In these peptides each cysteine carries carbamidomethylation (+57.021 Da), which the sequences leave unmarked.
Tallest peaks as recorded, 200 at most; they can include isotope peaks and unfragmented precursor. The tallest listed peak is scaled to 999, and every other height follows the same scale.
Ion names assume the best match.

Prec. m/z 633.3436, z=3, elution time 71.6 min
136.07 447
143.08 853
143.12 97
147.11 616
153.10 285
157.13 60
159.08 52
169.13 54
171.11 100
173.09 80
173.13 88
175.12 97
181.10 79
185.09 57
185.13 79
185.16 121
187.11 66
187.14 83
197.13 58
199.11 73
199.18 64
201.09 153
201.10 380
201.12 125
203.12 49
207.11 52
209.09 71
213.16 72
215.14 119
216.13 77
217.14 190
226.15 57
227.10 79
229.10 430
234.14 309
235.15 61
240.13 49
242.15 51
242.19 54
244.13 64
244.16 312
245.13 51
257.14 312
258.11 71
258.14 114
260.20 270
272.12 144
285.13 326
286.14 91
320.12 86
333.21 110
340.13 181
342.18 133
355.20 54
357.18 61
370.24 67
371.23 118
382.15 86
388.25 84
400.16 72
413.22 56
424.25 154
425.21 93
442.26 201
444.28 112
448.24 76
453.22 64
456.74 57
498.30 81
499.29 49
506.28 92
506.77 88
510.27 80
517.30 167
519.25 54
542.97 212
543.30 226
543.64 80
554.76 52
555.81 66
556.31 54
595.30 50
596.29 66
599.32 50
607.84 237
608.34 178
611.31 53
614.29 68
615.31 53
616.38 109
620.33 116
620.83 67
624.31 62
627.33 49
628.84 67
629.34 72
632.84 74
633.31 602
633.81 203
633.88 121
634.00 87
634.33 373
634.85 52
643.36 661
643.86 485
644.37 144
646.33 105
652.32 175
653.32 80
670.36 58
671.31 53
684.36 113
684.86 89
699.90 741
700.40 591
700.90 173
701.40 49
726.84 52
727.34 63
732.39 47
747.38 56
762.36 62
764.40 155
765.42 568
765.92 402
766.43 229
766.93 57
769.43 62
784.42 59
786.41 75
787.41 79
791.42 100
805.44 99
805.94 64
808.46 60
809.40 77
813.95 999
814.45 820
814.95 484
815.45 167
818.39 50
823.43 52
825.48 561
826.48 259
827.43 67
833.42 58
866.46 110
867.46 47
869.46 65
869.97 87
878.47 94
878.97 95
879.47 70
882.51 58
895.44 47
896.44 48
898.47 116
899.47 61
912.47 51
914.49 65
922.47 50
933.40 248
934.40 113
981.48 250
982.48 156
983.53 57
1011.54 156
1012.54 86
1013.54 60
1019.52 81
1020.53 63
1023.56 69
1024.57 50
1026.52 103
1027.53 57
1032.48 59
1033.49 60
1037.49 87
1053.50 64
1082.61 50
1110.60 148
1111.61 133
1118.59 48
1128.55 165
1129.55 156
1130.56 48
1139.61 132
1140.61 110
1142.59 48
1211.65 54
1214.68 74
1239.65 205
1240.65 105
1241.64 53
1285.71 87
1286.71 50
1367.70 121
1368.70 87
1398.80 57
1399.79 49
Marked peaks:
| m/z | ion |
|---|---|
| 147.11 | y1 +K |
| 260.20 | y2 +L |
| 388.25 | y3 +Q |
| 517.30 | y4 +E |
| 1214.68 | y10 |
| 607.84 | y10^2 |
| 1285.71 | y11 +A |
| 643.36 | y11^2 |
| 1398.80 | y12 +I |
| 699.90 | y12^2 |
| 765.42 | y13^2 +M |
| 813.95 | y14^2 +P |
| 542.97 | y14^3 |
| 878.47 | y15^2 +E |
| 143.08 | b2 +AA |
| 272.12 | b3 +E |
| 242.19 | y2-H2O |
| 370.24 | y3-H2O |
| 371.23 | y3-NH3 |
| 825.48 | y7-H2O |
| 555.81 | y9-NH3^2 |
| 869.46 | y15-H2O^2 |
| 244.13 | a3 |
| 342.18 | internal PMI |
| 357.18 | internal VEQ |
| 413.22 | internal PMIA |
| 543.30 | y14^3 M+1 |
| 543.64 | y14^3 M+2 |
| 556.31 | y9-NH3^2 M+1 |
| 608.34 | y10^2 M+1 |
| 643.86 | y11^2 M+1 |
| 644.37 | y11^2 M+2 |
| 700.40 | y12^2 M+1 |
| 700.90 | y12^2 M+2 |
| 701.40 | y12^2 M+3 |
| 765.92 | y13^2 M+1 |
| 766.43 | y13^2 M+2 |
| 766.93 | y13^2 M+3 |
| 814.45 | y14^2 M+1 |
| 814.95 | y14^2 M+2 |
| 815.45 | y14^2 M+3 |
| 826.48 | y7-H2O M+1 |
| 869.97 | y15-H2O^2 M+1 |
| 878.97 | y15^2 M+1 |
| 879.47 | y15^2 M+2 |
| 1286.71 | y11 M+1 |
Best candidate: AAEPMIASQRQVVEQLK
ID confidence: 0.99
PTMs: none | Formula: C81H140N24O26S | Theoretical neutral mass: 1897.0091 Da | Precursor mass error: -0.1 ppm | Backbone bonds with an ion: 10 of 16 | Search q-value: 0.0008 | Precursor neutral mass: 1897.009 Da | Order not shown by the fragments: S8-V13
Likely interfering peptide: HFDTIGFDVSK, charge 2, m/z 633.31; its peaks: y2 234.14, b2 285.13, y3 333.21, b3 400.16, y4 448.24, y5 595.30, b5 614.29, y6 652.32, b6 671.31, y8 866.46, b8 933.40, y9 981.48, y10 1128.55

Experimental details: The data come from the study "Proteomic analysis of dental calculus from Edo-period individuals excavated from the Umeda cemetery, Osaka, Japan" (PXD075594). The sample: organism: Homo sapiens; material: dental calculus (archaeological). The digesting enzyme was trypsin. Fragmentation by HCD; spectra measured on Q Exactive Plus.